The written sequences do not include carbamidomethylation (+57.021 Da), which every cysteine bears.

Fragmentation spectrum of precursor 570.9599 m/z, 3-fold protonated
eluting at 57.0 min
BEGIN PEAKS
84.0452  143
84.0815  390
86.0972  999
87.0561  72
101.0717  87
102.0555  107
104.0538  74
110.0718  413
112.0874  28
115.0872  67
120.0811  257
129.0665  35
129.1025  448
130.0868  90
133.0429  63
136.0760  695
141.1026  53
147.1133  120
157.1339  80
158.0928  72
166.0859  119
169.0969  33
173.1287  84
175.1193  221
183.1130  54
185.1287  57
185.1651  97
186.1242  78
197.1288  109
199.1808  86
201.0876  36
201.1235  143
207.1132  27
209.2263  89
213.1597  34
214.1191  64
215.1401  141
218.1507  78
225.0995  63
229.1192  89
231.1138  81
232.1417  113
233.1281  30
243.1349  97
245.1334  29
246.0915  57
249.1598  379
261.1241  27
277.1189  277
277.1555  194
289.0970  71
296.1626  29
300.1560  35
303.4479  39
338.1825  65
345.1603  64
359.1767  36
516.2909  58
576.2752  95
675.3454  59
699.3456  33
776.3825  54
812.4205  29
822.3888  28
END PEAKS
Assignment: KMSFVNDLTVTQDGR
Confidence: 90%
Molecular formula: C72H119N21O25S | Calculated mass: 1709.8407 Da | Mass error: +10.0 ppm | Explained intensity: 33% | Cleavages seen: 5 of 14 | Source protein: Adipocyte plasma membrane-associated protein (APMAP, A0ABI7VY13) | Observed mass: 1709.858 Da | Residues the ladder does not order: K1-D7, L8-T9, T11-D13
What each peak is:
Q-NH3 immonium 84.0452
K-NH3 immonium 84.0815
L/I immonium 86.0972
N immonium 87.0561
Q immonium 101.0717
M immonium 104.0538
R-NH3 immonium 112.0874
F immonium 120.0811
y1-NH3 158.0928
y1 175.1193
y2 232.1417
y5 576.2752
y6 675.3454
b7 822.3888

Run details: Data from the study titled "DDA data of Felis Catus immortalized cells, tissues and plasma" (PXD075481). The biological material was derived from Felis catus. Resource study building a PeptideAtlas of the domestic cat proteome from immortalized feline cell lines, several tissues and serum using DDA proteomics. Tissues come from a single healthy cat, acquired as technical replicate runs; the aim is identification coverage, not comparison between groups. Conditions of this sample: material: brain tissue; health: healthy. Proteins were digested with trypsin. How were the spectra acquired? On Q Exactive HF, using HCD.